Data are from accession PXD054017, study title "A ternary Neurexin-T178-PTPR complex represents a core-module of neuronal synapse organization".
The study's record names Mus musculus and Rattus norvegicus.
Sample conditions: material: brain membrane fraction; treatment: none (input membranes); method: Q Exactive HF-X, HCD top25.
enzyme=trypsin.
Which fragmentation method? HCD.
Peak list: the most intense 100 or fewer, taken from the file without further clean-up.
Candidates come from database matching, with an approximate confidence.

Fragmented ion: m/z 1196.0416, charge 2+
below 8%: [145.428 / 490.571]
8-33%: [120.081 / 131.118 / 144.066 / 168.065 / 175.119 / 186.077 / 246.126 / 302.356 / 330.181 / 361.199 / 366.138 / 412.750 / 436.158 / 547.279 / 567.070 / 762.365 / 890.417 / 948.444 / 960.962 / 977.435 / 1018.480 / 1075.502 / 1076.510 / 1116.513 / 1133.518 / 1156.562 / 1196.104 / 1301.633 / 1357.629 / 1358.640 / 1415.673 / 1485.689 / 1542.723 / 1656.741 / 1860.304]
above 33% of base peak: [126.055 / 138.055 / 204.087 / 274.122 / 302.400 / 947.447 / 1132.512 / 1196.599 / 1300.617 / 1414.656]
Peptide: LC[Carbamidomethyl]FQDAGGGAGGPAGGAGGAGGTWWR, probability 0.99
Formula: C103H147N33O32S | Theoretical neutral mass: 2390.0611 Da | Precursor error: +3.2 ppm | Matched intensity: 53% | Measured neutral mass: 2390.069 Da | Order not shown by the fragments: L1-C2, F3-A6, P13-A14, G19-A20, G21-T23
Matched peaks: y1+ = 175.12 | y2+ = 361.20 | y3+ = 547.28 | y6+ = 762.37 | y8+ = 890.42 | y9+ = 947.45 | y10+ = 1018.48 | y11+ = 1075.50 | y12+ = 1132.51 | y14+ = 1300.62 | y15+ = 1357.63 | y16+ = 1414.66 | y17+ = 1485.69 | y18+ = 1542.72 | y20+ = 1656.74 | b2+ = 274.12 | b10+ = 977.44 | a2+ = 246.13 | internal C[Carbamidomethyl]FQ = 436.16 | immonium F = 120.08 | y9+ isotope = 948.44 | y11+ isotope = 1076.51 | y12+ isotope = 1133.52 | y14+ isotope = 1301.63 | y15+ isotope = 1358.64 | y16+ isotope = 1415.67